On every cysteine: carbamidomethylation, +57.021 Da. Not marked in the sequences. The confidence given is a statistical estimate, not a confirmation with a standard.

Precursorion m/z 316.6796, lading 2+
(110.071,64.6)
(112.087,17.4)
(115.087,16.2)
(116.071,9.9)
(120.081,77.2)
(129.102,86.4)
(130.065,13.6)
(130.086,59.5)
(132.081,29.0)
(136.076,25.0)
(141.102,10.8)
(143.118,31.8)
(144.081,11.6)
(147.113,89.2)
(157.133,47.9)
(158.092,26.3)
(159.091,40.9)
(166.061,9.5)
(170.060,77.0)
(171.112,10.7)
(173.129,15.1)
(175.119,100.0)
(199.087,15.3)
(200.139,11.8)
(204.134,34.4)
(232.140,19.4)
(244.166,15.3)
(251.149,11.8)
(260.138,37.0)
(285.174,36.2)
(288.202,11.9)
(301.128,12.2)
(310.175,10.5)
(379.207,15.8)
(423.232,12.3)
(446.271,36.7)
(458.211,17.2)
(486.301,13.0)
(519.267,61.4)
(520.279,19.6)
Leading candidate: KGGNAGK via the M+1 peak - 0.40; else KGGGTGR - 0.20; else anything else - 0.40
Precursor neutral mass: 631.345 Da (M+1 peak)
Marked peaks (first sequence): y(1)-H2O 129.102, y(1)-NH3 130.086, y(1) 147.113, y(2) 204.134

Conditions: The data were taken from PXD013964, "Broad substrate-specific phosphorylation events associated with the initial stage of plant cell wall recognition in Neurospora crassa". Source organism: Neurospora crassa. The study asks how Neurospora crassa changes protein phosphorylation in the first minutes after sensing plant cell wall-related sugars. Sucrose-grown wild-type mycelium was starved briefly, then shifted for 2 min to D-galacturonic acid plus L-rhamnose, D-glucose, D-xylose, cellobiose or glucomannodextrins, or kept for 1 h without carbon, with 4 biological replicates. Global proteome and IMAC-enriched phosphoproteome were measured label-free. The sample: strain: FGSC 2489; genotype: wild type; medium: Vogel's salts, pre-grown on 2% sucrose; treatment: glucomannodextrins; dose: 2 mM; time: 2 minute. Proteins were subjected to digestion with trypsin. Mass spectrometer: Q Exactive.